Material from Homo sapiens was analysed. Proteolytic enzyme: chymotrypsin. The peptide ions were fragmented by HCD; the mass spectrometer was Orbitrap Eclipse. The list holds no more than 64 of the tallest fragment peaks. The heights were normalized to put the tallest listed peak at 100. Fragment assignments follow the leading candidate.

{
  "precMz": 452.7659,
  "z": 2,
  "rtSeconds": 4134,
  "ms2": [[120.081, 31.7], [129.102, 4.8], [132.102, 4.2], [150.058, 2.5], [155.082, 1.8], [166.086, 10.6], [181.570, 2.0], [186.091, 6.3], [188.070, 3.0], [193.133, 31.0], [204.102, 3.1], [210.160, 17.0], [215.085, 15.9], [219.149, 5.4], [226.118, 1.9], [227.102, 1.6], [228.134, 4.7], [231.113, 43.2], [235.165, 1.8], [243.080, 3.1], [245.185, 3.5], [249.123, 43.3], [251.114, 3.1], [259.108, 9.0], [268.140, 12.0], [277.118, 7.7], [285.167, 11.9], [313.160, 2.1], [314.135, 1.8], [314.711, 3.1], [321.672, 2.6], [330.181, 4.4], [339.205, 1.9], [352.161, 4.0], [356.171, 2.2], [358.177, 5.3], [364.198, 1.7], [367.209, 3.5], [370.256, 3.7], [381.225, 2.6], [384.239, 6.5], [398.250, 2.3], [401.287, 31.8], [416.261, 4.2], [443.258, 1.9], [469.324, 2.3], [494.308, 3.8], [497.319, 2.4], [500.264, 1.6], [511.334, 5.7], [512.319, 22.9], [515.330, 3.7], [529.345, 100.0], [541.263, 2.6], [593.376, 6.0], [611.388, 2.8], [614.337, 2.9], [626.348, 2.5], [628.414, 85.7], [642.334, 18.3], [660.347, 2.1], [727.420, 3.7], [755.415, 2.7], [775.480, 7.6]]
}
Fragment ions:
  120.081 immonium F
  132.102 y1
  228.134 int. VQ
  245.185 y2
  249.123 a2
  259.108 b2-H2O
  277.118 b2
  285.167 int. QR
  314.711 y5 2+
  321.672 b5-H2O 2+
  358.177 b3-H2O
  398.250 int. QRL
  401.287 y3
  497.319 int. VQRL
  511.334 y4-H2O
  512.319 y4-NH3
  529.345 y4
  611.388 y5-NH3
  628.414 y5
  642.334 b5-H2O
  660.347 b5
  755.415 b6-H2O
  775.480 y6
Best hit: EFVQRLL
Posterior probability: 99%
Mods: none
Molecular formula: C42H69N11O11
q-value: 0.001